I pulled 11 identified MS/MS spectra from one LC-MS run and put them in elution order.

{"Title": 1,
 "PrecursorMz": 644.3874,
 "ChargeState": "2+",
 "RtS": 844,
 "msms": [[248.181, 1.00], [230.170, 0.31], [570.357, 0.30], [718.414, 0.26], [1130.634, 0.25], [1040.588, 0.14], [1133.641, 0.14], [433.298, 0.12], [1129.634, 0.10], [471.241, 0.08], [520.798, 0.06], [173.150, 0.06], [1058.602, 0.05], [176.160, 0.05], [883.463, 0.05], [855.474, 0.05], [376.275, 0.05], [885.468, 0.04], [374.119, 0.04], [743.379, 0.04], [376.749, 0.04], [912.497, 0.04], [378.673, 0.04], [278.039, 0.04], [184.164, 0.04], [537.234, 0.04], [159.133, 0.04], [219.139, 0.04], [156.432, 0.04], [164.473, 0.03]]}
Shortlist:
- [TMT6plex]-NLFNHGK[TMT6plex] (0.85)
What each peak is: 230.170 (tag ion) | 376.275 (y1+) | 433.298 (y2+) | 570.357 (y3+) | 718.414 (b4+) | 855.474 (b5+) | 912.497 (b6+)

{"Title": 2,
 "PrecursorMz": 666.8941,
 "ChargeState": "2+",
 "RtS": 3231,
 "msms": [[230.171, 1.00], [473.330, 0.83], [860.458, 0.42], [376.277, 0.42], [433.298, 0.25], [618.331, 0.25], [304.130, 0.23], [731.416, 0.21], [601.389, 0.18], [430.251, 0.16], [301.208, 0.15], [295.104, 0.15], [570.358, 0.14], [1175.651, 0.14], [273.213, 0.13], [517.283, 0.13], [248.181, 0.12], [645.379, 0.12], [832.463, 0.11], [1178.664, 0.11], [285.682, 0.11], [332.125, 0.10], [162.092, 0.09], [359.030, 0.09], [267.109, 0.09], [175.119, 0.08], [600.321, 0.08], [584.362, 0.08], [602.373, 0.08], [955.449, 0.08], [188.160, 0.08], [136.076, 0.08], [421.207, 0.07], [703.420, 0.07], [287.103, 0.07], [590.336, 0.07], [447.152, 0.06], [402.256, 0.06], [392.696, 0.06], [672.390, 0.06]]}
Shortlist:
- [TMT6plex]-AESTLEPK[TMT6plex] (0.99)
What each peak is: 230.171 (tag ion) | 273.213 (a1+) | 301.208 (b1+) | 376.277 (y1+) | 402.256 (a2+) | 430.251 (b2+) | 473.330 (y2+) | 517.283 (b3+) | 584.362 (y3-H2O+) | 590.336 (a4+) | 600.321 (b4-H2O+) | 602.373 (y3+) | 618.331 (b4+) | 703.420 (a5+) | 731.416 (b5+) | 832.463 (a6+) | 860.458 (b6+)

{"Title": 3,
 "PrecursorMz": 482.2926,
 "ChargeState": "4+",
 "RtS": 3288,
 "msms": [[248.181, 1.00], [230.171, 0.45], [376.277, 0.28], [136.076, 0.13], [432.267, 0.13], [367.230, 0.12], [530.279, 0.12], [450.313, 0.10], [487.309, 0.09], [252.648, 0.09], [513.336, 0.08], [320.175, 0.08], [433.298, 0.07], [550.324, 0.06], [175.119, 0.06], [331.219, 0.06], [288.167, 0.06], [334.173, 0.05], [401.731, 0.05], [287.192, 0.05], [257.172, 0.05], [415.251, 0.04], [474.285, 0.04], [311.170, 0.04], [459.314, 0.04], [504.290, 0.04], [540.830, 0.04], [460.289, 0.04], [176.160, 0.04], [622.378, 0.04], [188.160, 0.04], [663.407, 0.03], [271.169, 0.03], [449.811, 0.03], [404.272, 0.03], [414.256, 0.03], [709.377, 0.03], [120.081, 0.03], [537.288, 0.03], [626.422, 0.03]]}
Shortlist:
- [TMT6plex]-HHALNIQSGILHK[TMT6plex] (0.99)
What each peak is: 230.171 (tag ion) | 252.648 (b2++) | 257.172 (y2++) | 288.167 (b3++) | 367.230 (b1+) | 376.277 (y1+) | 401.731 (b5++) | 504.290 (b2+) | 513.336 (y2+) | 626.422 (y3+)

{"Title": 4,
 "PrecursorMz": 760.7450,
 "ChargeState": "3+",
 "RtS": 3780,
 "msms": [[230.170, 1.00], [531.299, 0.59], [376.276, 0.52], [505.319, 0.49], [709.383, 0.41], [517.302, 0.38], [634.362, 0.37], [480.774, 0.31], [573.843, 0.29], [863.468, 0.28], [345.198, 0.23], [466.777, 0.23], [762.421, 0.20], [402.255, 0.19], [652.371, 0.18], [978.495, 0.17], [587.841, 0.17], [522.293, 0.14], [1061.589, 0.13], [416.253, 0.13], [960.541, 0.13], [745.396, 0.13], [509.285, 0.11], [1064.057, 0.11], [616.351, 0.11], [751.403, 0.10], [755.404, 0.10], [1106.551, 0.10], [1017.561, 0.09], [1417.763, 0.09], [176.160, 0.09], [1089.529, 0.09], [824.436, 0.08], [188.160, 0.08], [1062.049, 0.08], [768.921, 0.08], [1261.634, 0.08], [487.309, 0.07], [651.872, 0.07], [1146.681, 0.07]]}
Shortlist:
- [TMT6plex]-DK[TMT6plex]EETIQDTQEEK[TMT6plex] (0.99)
What each peak is: 230.170 (tag ion) | 345.198 (b1+) | 376.276 (y1+) | 416.253 (b3++) | 480.774 (b4++) | 487.309 (y2-H2O+) | 505.319 (y2+) | 522.293 (b5-H2O++) | 531.299 (b5++) | 587.841 (b6++) | 616.351 (y3-H2O+) | 634.362 (y3+) | 651.872 (b7++) | 709.383 (b8++) | 745.396 (y4-NH3+) | 762.421 (y4+) | 863.468 (y5+) | 960.541 (b4+) | 978.495 (y6+) | 1061.589 (b5+) | 1089.529 (y7-NH3+) | 1106.551 (y7+) | 1417.763 (b8+)

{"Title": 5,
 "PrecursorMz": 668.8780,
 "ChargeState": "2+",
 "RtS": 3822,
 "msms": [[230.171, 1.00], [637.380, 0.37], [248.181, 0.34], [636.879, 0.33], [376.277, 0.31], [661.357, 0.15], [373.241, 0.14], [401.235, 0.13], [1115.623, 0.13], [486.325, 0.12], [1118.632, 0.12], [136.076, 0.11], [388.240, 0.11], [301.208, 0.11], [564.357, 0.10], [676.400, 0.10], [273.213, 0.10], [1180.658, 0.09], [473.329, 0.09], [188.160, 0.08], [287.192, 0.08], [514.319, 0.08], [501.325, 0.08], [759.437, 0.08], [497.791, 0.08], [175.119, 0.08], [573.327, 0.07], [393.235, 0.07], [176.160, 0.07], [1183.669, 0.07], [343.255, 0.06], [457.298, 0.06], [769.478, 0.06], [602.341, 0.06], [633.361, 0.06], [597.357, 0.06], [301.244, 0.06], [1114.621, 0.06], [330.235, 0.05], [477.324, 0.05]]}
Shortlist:
- [TMT6plex]-GNLM[Oxidation]GGWK[TMT6plex] (0.99)
What each peak is: 230.171 (tag ion) | 287.192 (b1+) | 373.241 (a2+) | 376.277 (y1+) | 401.235 (b2+) | 486.325 (a3+) | 514.319 (b3+) | 597.357 (b4-CH4SO+) | 633.361 (a4+) | 636.879 (prec-CH4SO++) | 637.380 (prec-CH4SO++ 13C) | 661.357 (b4+) | 676.400 (y4+) | 759.437 (y5-CH4SO+)

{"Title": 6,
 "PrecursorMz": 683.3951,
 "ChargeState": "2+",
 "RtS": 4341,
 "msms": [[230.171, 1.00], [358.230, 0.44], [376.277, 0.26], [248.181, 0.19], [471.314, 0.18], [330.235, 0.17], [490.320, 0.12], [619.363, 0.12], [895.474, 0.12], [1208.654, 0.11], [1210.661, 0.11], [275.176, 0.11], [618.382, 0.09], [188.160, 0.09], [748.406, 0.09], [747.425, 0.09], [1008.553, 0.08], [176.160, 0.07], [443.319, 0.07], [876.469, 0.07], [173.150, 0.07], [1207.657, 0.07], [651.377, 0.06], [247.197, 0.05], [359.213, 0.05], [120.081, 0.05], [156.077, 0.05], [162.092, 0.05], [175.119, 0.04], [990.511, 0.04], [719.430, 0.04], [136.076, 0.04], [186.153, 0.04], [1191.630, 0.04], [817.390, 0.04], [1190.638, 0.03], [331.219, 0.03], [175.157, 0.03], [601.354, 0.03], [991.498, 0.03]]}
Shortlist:
- [TMT6plex]-QIFEENK[TMT6plex] (0.99)
What each peak is: 120.081 (imm(F)) | 230.171 (tag ion) | 330.235 (a1+) | 358.230 (b1+) | 376.277 (y1+) | 443.319 (a2+) | 471.314 (b2+) | 490.320 (y2+) | 601.354 (b3-NH3+) | 618.382 (b3+) | 619.363 (y3+) | 719.430 (a4+) | 747.425 (b4+) | 748.406 (y4+) | 876.469 (b5+) | 895.474 (y5+) | 990.511 (b6+) | 1008.553 (y6+)

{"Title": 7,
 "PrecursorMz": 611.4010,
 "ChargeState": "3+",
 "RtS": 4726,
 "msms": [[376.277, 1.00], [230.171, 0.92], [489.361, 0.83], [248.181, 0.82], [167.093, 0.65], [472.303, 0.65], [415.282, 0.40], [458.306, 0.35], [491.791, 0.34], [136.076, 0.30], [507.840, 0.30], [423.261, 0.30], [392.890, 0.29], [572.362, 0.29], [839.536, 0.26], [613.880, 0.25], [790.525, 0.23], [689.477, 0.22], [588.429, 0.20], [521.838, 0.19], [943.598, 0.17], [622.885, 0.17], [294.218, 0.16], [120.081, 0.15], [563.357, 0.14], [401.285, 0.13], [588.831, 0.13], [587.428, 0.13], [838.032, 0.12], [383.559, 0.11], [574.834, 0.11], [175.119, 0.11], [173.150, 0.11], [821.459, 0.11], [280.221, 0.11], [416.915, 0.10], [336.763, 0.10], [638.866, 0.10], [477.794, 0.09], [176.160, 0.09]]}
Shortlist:
- [TMT6plex]-K[TMT6plex]IENVTTVLK[TMT6plex] (0.99)
What each peak is: 230.171 (tag ion) | 294.218 (b1++) | 376.277 (y1+) | 415.282 (b3++) | 472.303 (b4++) | 489.361 (y2+) | 521.838 (b5++) | 563.357 (b6-H2O++) | 572.362 (b6++) | 587.428 (b1+) | 588.429 (y3+) | 613.880 (b7-H2O++) | 622.885 (b7++) | 689.477 (y4+) | 790.525 (y5+) | 943.598 (b4+)

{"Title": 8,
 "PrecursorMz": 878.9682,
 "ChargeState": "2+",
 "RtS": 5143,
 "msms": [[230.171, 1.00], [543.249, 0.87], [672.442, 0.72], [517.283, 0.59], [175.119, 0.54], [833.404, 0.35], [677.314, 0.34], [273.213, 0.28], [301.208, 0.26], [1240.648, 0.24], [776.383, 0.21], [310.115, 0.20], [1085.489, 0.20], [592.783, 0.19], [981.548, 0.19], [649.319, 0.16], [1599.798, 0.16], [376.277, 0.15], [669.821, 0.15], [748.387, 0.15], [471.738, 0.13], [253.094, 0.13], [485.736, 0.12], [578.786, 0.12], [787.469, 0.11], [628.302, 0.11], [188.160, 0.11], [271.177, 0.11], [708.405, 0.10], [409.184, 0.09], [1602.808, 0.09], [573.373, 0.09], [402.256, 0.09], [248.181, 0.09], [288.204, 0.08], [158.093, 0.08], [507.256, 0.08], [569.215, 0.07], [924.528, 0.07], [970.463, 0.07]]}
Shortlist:
- [TMT6plex]-ATDC[Carbamidomethyl]VGHDVATLLR (0.99)
What each peak is: 158.093 (y1-NH3+) | 175.119 (y1+) | 230.171 (tag ion) | 253.094 (int(HD)) | 271.177 (y2-NH3+) | 273.213 (a1+) | 288.204 (y2+) | 301.208 (b1+) | 310.115 (int(GHD)) | 402.256 (b2+) | 409.184 (int(VGHD)) | 485.736 (b7++) | 517.283 (b3+) | 543.249 (b8++) | 573.373 (y5+) | 592.783 (b9++) | 628.302 (b10++) | 649.319 (a4+) | 669.821 (b11-H2O++) | 672.442 (y6+) | 677.314 (b4+) | 748.387 (a5+) | 776.383 (b5+) | 787.469 (y7+) | 833.404 (b6+) | 924.528 (y8+) | 970.463 (b7+) | 981.548 (y9+) | 1085.489 (b8+) | 1240.648 (y11+)

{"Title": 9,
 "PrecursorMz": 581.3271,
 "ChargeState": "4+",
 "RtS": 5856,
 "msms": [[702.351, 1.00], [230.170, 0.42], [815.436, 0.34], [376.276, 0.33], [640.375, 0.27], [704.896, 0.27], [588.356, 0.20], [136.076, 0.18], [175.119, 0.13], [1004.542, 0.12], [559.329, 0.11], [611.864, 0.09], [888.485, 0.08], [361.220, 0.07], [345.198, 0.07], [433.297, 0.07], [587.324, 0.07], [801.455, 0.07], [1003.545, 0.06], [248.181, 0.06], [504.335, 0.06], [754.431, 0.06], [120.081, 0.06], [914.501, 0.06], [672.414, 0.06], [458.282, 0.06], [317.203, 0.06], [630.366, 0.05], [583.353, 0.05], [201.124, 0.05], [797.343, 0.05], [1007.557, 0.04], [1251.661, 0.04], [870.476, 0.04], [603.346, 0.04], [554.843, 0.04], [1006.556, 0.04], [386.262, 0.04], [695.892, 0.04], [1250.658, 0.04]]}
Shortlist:
- [TMT6plex]-DLEDIVEGGGYK[TMT6plex]PDK[TMT6plex] (0.99)
What each peak is: 136.076 (imm(Y)) | 230.170 (tag ion) | 317.203 (a1+) | 345.198 (b1+) | 376.276 (y1+) | 458.282 (b2+) | 554.843 (y5++) | 559.329 (a3+) | 583.353 (y6++) | 587.324 (b3+) | 588.356 (y3+) | 603.346 (y7-NH3++) | 611.864 (y7++) | 640.375 (y8++) | 695.892 (y9-H2O++) | 702.351 (b4+) | 704.896 (y9++) | 754.431 (y10++) | 815.436 (b5+) | 914.501 (b6+)

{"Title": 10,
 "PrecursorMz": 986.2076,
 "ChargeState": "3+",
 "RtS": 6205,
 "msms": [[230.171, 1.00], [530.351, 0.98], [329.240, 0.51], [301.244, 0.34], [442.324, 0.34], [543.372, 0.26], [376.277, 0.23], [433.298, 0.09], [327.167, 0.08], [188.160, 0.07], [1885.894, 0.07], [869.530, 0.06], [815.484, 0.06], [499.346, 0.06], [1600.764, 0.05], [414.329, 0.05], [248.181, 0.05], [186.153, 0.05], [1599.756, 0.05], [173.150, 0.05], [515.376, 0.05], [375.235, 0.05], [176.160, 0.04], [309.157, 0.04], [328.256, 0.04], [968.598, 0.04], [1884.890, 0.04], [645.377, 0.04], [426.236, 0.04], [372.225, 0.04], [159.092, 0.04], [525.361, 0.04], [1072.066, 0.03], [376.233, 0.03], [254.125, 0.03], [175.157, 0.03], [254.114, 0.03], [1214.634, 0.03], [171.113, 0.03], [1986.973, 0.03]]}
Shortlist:
- [TMT6plex]-VLTPTQVMNRPSSISWDGLDPGK[TMT6plex] (0.90)
What each peak is: 159.092 (imm(W)) | 171.113 (int(GL)) | 230.171 (tag ion) | 301.244 (a1+) | 309.157 (int(PTQ-H2O)) | 327.167 (int(PTQ)) | 329.240 (b1+) | 376.277 (y1+) | 414.329 (a2+) | 426.236 (int(PTQV)) | 433.298 (y2+) | 442.324 (b2+) | 515.376 (a3+) | 525.361 (b3-H2O+) | 530.351 (y3+) | 543.372 (b3+) | 645.377 (y4+) | 815.484 (y6+) | 869.530 (b6+) | 968.598 (b7+)

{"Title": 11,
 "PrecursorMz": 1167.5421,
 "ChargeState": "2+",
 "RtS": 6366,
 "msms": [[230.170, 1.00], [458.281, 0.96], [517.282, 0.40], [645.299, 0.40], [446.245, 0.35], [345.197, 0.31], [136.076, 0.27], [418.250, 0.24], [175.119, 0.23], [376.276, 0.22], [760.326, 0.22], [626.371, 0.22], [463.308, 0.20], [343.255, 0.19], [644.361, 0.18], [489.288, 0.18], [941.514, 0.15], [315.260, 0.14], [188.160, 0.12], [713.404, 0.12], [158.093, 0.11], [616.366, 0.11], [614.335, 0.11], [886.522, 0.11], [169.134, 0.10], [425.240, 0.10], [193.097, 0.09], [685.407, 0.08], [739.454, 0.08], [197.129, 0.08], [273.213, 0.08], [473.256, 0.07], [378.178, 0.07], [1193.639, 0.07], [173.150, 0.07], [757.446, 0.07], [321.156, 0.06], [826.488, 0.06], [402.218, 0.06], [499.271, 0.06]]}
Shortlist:
- [TMT6plex]-LDWLGNC[Carbamidomethyl]SGLNDDSYGYR (0.90)
What each peak is: 136.076 (imm(Y)) | 158.093 (y1-NH3+) | 175.119 (y1+) | 230.170 (tag ion) | 315.260 (a1+) | 321.156 (y2-NH3+) | 343.255 (b1+) | 378.178 (y3-NH3+) | 458.281 (b2+) | 616.366 (a3+) | 644.361 (b3+) | 645.299 (y5+) | 757.446 (b4+) | 760.326 (y6+)

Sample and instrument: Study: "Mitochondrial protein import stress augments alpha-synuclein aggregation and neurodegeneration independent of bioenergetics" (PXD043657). Species of origin: Mus musculus. Sample conditions: material: spinal cord, Triton X-100 insoluble fraction; extract: 0.5% Triton X-100 insoluble fraction. Proteins were subjected to digestion with trypsin. MS/MS acquired on Orbitrap Fusion Lumos.